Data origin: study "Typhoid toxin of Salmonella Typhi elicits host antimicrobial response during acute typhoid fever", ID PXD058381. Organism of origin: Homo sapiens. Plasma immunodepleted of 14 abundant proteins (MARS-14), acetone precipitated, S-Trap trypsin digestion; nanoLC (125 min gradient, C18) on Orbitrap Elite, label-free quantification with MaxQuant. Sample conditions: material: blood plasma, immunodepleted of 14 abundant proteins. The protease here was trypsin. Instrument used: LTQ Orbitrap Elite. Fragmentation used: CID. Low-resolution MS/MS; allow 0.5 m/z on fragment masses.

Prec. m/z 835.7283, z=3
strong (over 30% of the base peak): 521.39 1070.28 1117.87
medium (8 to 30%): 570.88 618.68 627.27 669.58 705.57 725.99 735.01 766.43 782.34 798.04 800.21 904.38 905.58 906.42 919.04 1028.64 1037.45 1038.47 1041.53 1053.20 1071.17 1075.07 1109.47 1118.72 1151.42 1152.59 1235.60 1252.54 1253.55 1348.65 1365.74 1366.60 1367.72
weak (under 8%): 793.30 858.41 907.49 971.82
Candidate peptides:
1. [+27.9949]-DQTIRFDHVITNMNNNYEPR (80%)
2. something unlisted (20%)
Observed mass: 2504.163 Da
Marked peaks:
b8(2+) 521.39
b9(2+) 570.88
b10(2+) or y10(2+) 627.27
b12-H2O(2+) 725.99
b12(2+) 735.01
b7 904.38
y7 906.42
y7 isotope 907.49
b16(2+) 971.82
y8 1037.45
b8 1041.53
b17(2+) 1053.20
y18(2+) or b18(2+) 1117.87
y9 1151.42
y9 isotope 1152.59
b10-H2O or y10-NH3 1235.60
y10 1252.54
b10 1253.55
y11 1365.74
y11 isotope 1366.60